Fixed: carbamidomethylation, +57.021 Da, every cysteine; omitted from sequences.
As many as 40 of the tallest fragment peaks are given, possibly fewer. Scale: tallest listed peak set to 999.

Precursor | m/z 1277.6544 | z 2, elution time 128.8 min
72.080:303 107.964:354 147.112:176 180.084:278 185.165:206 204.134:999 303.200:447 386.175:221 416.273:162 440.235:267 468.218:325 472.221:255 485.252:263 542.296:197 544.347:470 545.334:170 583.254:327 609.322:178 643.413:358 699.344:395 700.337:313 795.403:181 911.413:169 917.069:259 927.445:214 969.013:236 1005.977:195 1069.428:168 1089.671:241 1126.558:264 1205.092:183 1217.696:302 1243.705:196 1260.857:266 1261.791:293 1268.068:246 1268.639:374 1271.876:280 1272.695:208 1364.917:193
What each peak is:
- y2+, 204.134
- y5+, 544.347
- y3+, 303.200
- b6+, 699.344
- prec-H2O++, 1268.639
- y6+, 643.413
- b5-NH3+, 583.254
- b4-NH3+, 468.218
- immonium V, 72.080
- b4+, 485.252
- WAVD internal, 472.221
- y17-H2O++, 969.013
- b3+, 386.175
- b8+, 927.445
- y21-NH3++, 1205.092
- b7-NH3+, 795.403
- y1+, 147.112
Best match: QWAVDVLDEENELQEIVQLVGK [fairly confident]
PTMs: none
Elemental formula: C113H180N28O39
Precursor mass error: -0.8 ppm
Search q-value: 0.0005
Protein: A-type ATP synthase subunit A (atpA, I3R1D1)
Position in protein: 462-483
Order taken from the database: Q1-A3, D5-V6, L7-D8, E9-I16, Q18-L19

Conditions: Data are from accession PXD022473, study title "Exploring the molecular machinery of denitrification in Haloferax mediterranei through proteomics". Origin (species): Haloferax mediterranei ATCC 33500. The peptides come from proteins digested with trypsin. Fragmentation | CID.